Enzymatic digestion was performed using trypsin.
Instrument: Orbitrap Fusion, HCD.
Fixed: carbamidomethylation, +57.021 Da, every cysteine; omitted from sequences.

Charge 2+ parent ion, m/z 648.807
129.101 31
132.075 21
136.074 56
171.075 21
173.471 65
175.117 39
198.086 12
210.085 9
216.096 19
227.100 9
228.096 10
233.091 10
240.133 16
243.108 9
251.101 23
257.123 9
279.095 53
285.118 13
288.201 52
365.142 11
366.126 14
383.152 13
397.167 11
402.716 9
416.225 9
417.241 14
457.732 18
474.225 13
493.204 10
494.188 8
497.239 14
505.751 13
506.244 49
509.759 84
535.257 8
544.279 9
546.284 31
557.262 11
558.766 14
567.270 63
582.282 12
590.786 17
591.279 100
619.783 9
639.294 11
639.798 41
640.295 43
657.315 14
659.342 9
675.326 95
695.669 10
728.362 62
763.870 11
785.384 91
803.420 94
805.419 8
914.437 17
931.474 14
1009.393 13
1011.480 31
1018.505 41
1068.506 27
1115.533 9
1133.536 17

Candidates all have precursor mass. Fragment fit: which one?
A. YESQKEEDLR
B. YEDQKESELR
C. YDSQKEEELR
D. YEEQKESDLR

C fits best. Matches among the b and y ions: 5 for A, 7 for B, 15 for C and 5 for D.

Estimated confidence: 0.99
Peak assignments: 175.117 = y1 +R, 288.201 = y2 +L, 417.241 = y3 +E, 546.284 = y4 +E, 675.326 = y5 +E, 803.420 = y6 +K, 931.474 = y7 +Q, 1018.505 = y8 +S, 509.759 = y8++, 1133.536 = y9 +D, 567.270 = y9++, 279.095 = b2 +YD, 366.126 = b3 +S, 494.188 = b4 +Q, 1009.393 = b8, 657.315 = y5-H2O, 457.732 = y7-NH3++, 1115.533 = y9-H2O, 251.101 = a2, 639.798 = precursor-H2O++, 640.295 = precursor-NH3++, 198.086 = internal SQ-H2O, 216.096 = internal SQ, 136.074 = Y immonium